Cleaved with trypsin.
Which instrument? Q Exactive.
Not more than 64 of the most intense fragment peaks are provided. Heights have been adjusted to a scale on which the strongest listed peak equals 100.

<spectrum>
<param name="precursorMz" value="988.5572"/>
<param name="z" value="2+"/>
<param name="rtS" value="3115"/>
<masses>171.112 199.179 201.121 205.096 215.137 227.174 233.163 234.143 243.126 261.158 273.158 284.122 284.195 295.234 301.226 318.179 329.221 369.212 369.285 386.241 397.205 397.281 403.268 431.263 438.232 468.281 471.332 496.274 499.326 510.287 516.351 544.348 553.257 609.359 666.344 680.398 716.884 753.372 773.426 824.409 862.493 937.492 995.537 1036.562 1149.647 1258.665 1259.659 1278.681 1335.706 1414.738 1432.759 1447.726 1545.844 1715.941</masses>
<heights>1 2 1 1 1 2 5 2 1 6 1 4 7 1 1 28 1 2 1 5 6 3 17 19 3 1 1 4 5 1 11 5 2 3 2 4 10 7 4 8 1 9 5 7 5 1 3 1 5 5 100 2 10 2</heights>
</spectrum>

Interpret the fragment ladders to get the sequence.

The 2+ precursor ion, m/z 988.5572, has neutral mass 1975.100 Da.

Series: y; read from: C-terminus; start: water plus a proton (19.018):
y2 234.143: +215.125 = a gap consistent with K + S
y4 438.232: +204.089 = a gap consistent with F + G
y5 553.257: +115.025 = D
y6 666.344: +113.087 = L/I
y7 753.372: +87.028 = S
y8 824.409: +71.037 = A
y9 937.492: +113.083 = L/I
y10 1036.562: +99.070 = V
y11 1149.647: +113.085 = L/I
y12 1278.681: +129.034 = E
y13 1335.706: +57.025 = G
y14 1432.759: +97.053 = P
y15 1545.844: +113.085 = L/I
y17 1715.941: +170.097 = a gap consistent with A + V, or G + L/I
What remains between the final y ion and the whole peptide (MH+)? 260.17 = a gap consistent with F + L/I

The b ladder begins at 1.007 (a proton) and is read from the N-terminus:
b2 261.158: +260.151 = a gap consistent with F + L/I
b3 318.179: +57.021 = G
b4 431.263: +113.084 = L/I
b5 544.348: +113.085 = L/I

Combined: <260.151>GLLPGELVLASLD<204.089><215.125>. These steps give only the mass of each gap. Each L may be isoleucine.

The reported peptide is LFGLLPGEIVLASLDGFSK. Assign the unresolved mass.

260.151 = LF (calculated 260.152)
204.089 = GF (calculated 204.090)
215.125 = SK (calculated 215.127)
The whole peptide comes to 1975.103 Da, against 1975.100 measured.

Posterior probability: 99%
Assignments: 171.112: GL internal, 199.179: LL-CO internal, 201.121: SL internal, 205.096: FG internal, 227.174: LL internal, 233.163: a2, 234.143: y2, 261.158: b2, 284.122: PGE internal, 284.195: GLL internal, 318.179: b3, 397.205: LPGE internal, 397.281: IVLA internal, 403.268: a4, 431.263: b4, 438.232: y4, 496.274: PGEIV internal, 516.351: a5, 544.348: b5, 553.257: y5, 609.359: PGEIVL internal, 666.344: y6, 716.884: y14++, 753.372: y7, 773.426: y15++, 824.409: y8, 937.492: y9, 1036.562: y10, 1149.647: y11, 1278.681: y12, 1335.706: y13, 1414.738: y14-H2O, 1432.759: y14, 1545.844: y15, 1715.941: y17